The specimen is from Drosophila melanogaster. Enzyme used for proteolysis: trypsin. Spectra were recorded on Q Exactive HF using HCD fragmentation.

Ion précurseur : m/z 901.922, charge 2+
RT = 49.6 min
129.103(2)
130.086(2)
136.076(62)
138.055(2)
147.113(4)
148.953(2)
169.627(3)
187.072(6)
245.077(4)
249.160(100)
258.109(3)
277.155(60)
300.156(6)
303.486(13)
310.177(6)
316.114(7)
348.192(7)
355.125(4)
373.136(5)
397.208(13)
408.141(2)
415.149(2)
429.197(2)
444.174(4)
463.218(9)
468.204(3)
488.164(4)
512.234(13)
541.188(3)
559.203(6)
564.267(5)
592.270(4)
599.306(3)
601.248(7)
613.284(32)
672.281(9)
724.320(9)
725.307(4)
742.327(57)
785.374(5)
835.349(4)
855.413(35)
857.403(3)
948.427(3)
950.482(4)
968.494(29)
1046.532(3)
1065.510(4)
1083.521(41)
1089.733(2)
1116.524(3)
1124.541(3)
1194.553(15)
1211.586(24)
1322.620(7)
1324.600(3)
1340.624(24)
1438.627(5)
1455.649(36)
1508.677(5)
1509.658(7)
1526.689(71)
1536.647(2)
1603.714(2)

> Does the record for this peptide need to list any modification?
Negative.

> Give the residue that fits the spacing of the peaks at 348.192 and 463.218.
Between the peaks lies a gap of 115.026, matching aspartate (D), for which the residue mass is 115.027.

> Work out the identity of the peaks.
147.11 = y1 +K, 310.18 = y2 +Y, 397.21 = y3 +S, 512.23 = y4 +D, 613.28 = y5 +T, 742.33 = y6 +E, 855.41 = y7 +I, 968.49 = y8 +L, 1083.52 = y9 +D, 1211.59 = y10 +Q, 1340.62 = y11 +E, 1455.65 = y12 +D, 1526.69 = y13 +A, 277.16 = b2 +YL, 348.19 = b3 +A, 463.22 = b4 +D, 835.35 = b7 +EQD, 948.43 = b8 +L, 129.10 = y1-H2O, 130.09 = y1-NH3, 724.32 = y6-H2O, 725.31 = y6-NH3, 950.48 = y8-H2O, 1065.51 = y9-H2O, 1194.55 = y10-NH3, 1322.62 = y11-H2O, 1438.63 = y12-NH3, 1508.68 = y13-H2O, 1509.66 = y13-NH3, 249.16 = a2, 187.07 = internal AD, 245.08 = internal DE, 258.11 = internal EQ, 300.16 = internal LAD, 316.11 = internal ADE, 355.13 = internal DEQ-H2O, 373.14 = internal DEQ, 429.20 = internal LADE, 444.17 = internal ADEQ, 488.16 = internal DEQD, 136.08 = immonium Y

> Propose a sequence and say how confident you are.
- YLADEQDLIETDSYK, probability 99%

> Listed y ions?
y1, y2, y3, y4, y5, y6, y7, y8, y9, y10, y11, y12 and y13.